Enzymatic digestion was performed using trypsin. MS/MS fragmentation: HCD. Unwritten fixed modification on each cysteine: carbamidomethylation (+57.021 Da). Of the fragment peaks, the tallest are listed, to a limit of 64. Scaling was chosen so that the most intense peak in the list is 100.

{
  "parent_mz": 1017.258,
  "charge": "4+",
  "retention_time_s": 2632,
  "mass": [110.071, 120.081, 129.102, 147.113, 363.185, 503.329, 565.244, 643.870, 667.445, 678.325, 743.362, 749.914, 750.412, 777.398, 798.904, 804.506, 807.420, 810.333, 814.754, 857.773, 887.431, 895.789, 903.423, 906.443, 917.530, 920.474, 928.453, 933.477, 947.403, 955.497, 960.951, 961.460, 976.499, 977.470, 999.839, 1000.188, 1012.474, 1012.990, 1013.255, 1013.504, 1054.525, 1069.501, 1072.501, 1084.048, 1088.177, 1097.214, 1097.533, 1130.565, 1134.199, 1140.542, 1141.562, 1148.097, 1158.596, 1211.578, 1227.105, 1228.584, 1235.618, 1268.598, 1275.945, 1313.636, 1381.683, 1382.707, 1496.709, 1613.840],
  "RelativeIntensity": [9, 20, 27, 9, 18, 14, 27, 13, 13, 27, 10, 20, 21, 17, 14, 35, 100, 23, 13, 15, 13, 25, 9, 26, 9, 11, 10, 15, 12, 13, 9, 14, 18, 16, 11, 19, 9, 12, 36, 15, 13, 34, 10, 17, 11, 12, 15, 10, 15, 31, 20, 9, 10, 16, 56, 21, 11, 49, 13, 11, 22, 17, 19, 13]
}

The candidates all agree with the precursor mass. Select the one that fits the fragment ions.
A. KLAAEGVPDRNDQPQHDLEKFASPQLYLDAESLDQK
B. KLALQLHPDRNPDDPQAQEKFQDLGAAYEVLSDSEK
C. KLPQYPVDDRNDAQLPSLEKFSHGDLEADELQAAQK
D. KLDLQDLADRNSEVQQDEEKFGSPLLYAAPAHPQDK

Answer B: KLALQLHPDRNPDDPQAQEKFQDLGAAYEVLSDSEK. Counting the matched b and y ions gives 2 for A, 29 for B, 1 for C and 3 for D.

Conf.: near certain
Peak assignments: 110.071 = immonium H | 120.081 = immonium F | 129.102 = y1-H2O | 147.113 = y1 | 363.185 = y3 | 565.244 = y5 | 643.870 = b11²⁺ | 667.445 = b6 | 678.325 = y6 | 743.362 = y20³⁺ | 749.914 = b13²⁺ | 750.412 = b13²⁺+i | 777.398 = y7 | 798.904 = b14-NH3²⁺ | 804.506 = b7 | 807.420 = b14²⁺ | 814.754 = b21³⁺ | 895.789 = b23³⁺ | 906.443 = y8 | 933.477 = b24³⁺ | 955.497 = b17²⁺ | 999.839 = b27³⁺ | 1069.501 = y9 | 1084.048 = b19²⁺ | 1088.177 = y29³⁺ | 1097.214 = b29³⁺ | 1140.542 = y10 | 1148.097 = b20²⁺ | 1211.578 = y11 | 1227.105 = y22²⁺ | 1268.598 = y12 | 1381.683 = y13 | 1496.709 = y14 | 1613.840 = b14